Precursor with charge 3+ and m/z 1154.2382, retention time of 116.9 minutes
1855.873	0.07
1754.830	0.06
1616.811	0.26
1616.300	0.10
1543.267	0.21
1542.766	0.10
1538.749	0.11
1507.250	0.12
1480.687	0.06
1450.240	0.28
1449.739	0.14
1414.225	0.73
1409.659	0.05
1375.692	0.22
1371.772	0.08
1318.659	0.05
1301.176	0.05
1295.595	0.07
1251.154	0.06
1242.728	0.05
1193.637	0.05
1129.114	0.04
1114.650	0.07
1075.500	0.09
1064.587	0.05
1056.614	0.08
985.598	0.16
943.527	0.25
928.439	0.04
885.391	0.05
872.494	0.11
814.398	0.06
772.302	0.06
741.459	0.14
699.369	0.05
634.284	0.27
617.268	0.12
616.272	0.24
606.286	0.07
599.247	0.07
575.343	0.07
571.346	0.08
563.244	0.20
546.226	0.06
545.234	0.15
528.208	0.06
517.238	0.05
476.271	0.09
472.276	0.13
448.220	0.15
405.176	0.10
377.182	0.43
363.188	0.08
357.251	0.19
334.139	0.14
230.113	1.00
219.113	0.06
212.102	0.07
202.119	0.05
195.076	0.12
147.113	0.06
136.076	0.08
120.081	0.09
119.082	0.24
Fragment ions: b2 230.113; y25++ 1414.225; b3 377.182; y26++ M+1 1450.240; b6 634.284; y29++ M+1 1616.811; b6-H2O 616.272; y28++ M+1 1543.267; b5 563.244; y9 985.598; b4 448.220; b5-H2O 545.234; int FAD 334.139; y26++ 1449.739; y27++ 1507.250; int FADA 405.176; y29++ 1616.300; y28++ 1542.766; y4 476.271; F immonium 120.081; y12 1371.772; y3 363.188; a6 606.286; y10 1114.650; b2-H2O 212.102; y5 575.343; b5-NH3 546.226; y1 147.113; int FA 219.113; a2 202.119; y23++ 1301.176; y11 1242.728
Possible identities:
- TQFADAPETDEEAIQQAMIEKEPITVVISEK (90%)
Theoretical neutral mass: 3459.6967 Da
Error: -1.1 ppm
Residues whose order the peaks leave open: T1-Q2, P7-E8, T9-I19, P23-V26, S29-E30
Probably mixed in: VLDKNEDNFGYNAQTSEYGDM(+15.99)IAMGIVDPLK [z=3] - y3 357.251; y4 472.276; y5 571.346; b6 699.369; b7 814.398; y8 872.494; b8 928.439; y9 943.527; y10 1056.614; b9 1075.500; b11 1295.595; y13 1375.692; y16 1754.830; y17 1855.873

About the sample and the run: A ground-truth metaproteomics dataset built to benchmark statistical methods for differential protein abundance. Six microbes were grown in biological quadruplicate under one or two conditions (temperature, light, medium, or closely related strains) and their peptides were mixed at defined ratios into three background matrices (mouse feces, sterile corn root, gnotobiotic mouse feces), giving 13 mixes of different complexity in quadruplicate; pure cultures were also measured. Enzymatic digestion was performed using trypsin. Tandem mass spectra were obtained on Orbitrap Exploris 480 by means of HCD fragmentation.